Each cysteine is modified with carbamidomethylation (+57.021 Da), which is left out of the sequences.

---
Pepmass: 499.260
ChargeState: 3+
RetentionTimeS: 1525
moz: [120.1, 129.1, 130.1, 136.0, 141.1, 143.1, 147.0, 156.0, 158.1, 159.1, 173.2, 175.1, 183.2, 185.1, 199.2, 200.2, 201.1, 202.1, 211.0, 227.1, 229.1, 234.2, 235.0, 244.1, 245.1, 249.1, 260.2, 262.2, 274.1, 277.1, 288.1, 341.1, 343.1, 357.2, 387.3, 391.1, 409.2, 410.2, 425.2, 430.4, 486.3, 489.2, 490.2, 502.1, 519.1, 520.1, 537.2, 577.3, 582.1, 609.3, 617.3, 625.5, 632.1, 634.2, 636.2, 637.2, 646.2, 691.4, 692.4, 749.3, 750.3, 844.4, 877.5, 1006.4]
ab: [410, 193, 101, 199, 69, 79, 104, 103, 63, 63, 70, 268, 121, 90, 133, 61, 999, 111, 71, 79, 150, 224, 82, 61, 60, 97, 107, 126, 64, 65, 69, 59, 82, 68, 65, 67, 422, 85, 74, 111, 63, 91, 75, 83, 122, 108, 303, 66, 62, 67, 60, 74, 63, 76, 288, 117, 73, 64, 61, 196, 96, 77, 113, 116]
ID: DINFEQLVQPHR, probability 0.99
Formula: C66H102N20O20
Theoretical neutral mass: 1494.7579 Da
Bonds covered: 9 of 11
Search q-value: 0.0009
Peak assignments:
m/z 120.1: Imm-F
m/z 158.1: y1-NH3
m/z 175.1: y1
m/z 201.1: a2
m/z 211.0: b2-H2O
m/z 229.1: b2
m/z 343.1: b3
m/z 391.1: y3-H2O
m/z 409.2: y3
m/z 410.2: y3 iso1
m/z 519.1: y4-H2O
m/z 537.2: y4
m/z 577.3: y9^2+
m/z 634.2: y10^2+
m/z 636.2: y5
m/z 637.2: y5 iso1
m/z 749.3: y6
m/z 750.3: y6 iso1
m/z 877.5: y7
m/z 1006.4: y8

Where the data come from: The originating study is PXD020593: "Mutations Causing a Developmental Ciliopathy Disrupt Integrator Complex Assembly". The study's record names Drosophila melanogaster and Homo sapiens. Digestion protease: trypsin. Data were collected on Orbitrap Fusion. Low-resolution MS/MS; allow 0.5 m/z on fragment masses.